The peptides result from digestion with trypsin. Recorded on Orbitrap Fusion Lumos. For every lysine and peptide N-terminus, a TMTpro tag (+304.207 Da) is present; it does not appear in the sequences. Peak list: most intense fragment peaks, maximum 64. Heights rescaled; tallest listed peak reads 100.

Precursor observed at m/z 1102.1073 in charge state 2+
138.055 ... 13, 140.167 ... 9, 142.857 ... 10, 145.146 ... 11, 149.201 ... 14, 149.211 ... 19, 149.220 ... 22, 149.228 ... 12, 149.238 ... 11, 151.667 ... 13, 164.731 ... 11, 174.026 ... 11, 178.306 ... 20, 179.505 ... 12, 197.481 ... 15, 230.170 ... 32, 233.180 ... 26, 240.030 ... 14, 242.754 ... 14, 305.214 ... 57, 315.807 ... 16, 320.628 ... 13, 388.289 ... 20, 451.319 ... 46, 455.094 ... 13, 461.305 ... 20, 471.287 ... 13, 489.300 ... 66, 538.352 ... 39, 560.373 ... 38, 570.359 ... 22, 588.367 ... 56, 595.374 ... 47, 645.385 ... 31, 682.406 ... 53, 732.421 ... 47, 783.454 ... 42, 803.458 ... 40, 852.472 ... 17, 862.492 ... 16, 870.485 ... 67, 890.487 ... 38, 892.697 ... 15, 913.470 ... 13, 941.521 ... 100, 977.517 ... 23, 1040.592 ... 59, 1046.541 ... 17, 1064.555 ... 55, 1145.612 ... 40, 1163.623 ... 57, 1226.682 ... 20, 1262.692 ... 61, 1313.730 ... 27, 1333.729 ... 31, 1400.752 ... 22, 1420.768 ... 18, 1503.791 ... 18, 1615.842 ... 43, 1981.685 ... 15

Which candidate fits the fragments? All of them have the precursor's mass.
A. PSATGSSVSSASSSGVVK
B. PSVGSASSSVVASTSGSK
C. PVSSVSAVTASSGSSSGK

Final answer: B, PSVGSASSSVVASTSGSK.

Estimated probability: 99%
Identified fragments: cleaved tag = 305.214; y1 = 451.319; a2 = 461.305; b2-H2O = 471.287; b2 = 489.300; y2 = 538.352; a3 = 560.373; b3-H2O = 570.359; b3 = 588.367; y3 = 595.374; b4 = 645.385; y4 = 682.406; b5 = 732.421; y5 = 783.454; b6 = 803.458; y6-H2O = 852.472; a7 = 862.492; y6 = 870.485; b7 = 890.487; y7 = 941.521; b8 = 977.517; y8 = 1040.592; b9-H2O = 1046.541; b9 = 1064.555; b10-H2O = 1145.612; b10 = 1163.623; y10 = 1226.682; b11 = 1262.692; y11 = 1313.730; b12 = 1333.729; y12 = 1400.752; b13 = 1420.768; b14-H2O = 1503.791; y15 = 1615.842